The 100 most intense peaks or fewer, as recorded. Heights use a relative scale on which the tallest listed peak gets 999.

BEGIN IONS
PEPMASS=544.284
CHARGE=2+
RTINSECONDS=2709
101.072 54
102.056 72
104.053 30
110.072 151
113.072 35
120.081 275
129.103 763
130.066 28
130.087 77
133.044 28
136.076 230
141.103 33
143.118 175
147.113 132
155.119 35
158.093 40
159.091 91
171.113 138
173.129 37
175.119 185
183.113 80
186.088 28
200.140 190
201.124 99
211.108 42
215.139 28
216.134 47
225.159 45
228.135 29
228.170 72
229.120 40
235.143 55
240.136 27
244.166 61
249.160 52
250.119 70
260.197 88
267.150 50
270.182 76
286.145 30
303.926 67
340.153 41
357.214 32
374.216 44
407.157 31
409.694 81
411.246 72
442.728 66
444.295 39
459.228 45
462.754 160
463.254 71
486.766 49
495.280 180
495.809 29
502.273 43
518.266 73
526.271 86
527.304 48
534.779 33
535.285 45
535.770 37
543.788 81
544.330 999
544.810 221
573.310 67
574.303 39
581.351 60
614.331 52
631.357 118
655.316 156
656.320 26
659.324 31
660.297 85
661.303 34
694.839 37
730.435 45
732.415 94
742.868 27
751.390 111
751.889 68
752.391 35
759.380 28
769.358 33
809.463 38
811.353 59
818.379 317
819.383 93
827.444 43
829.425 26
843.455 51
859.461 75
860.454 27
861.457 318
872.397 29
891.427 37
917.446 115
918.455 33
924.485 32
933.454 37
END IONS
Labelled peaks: immonium E 102.056, immonium H 110.072, immonium Y 136.076, a2 143.118, y1-NH3 158.093, b2 171.113, y1 175.119, b3 270.182, y6^2+ 409.694, y3 411.246, y7^2+ 459.228, y4 526.271, precursor-NH3^2+ 535.770, y5 655.316, y5 M+1 656.320, y6 818.379, y6 M+1 819.383, y7 917.446, y7 M+1 918.455
Likeliest peptide: GLVYEDVHR (90%)
Modifications: none
Formula: C48H74N14O15
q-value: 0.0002
Taxon: Mus musculus
Probable second peptide in the scan: VKETELELK/2 at m/z 544.81, with y1 147.113, b2 228.170, y2 260.197, b3 357.214, y6 732.415, b7 829.425, y7 861.457

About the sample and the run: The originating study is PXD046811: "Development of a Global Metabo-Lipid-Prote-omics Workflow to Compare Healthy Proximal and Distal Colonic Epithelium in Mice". Biological source: Mus musculus. Recorded for this sample: genotype: wild type; health: healthy. Proteolytic enzyme: trypsin. The measurements used Q Exactive HF-X as the mass spectrometer and HCD for fragmentation.